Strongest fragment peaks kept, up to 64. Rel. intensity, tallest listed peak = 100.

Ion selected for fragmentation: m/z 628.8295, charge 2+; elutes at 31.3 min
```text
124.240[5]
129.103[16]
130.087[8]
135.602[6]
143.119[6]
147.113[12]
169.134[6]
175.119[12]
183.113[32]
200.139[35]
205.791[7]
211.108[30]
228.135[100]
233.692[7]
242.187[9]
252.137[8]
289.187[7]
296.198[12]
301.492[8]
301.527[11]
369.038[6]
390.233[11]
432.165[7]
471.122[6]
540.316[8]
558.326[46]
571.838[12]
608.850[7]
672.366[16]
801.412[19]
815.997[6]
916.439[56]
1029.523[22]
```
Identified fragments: 147.113 y1, 289.187 y3, 390.233 y4, 558.326 y6, 672.366 y7, 801.412 y8, 916.439 y9, 1029.523 y10, 228.135 b2, 129.103 y1-18, 130.087 y1-17, 540.316 y6-18, 211.108 b2-17, 200.139 a2
Proposed sequence: LNIDENPATAAK
Conf.: 99%
Could also be: n/a
Mods: none
Calculated monoisotopic mass: 1255.6408 Da
Precursor mass error: +2.9 ppm
Matched intensity: 69%
Cleavages seen: 8 of 11
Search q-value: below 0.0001
Protein: Thioredoxin (trxA, A0ABY6I993)
Residues: 59-70
Precursor neutral mass: 1255.644 Da
Residues whose order the peaks leave open: L1-N2, P7-A8

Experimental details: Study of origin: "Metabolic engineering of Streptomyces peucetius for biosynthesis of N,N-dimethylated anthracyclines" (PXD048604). Sample: Streptomyces peucetius subsp. caesius. Digestion: trypsin. Instrument: Q Exactive HF, HCD.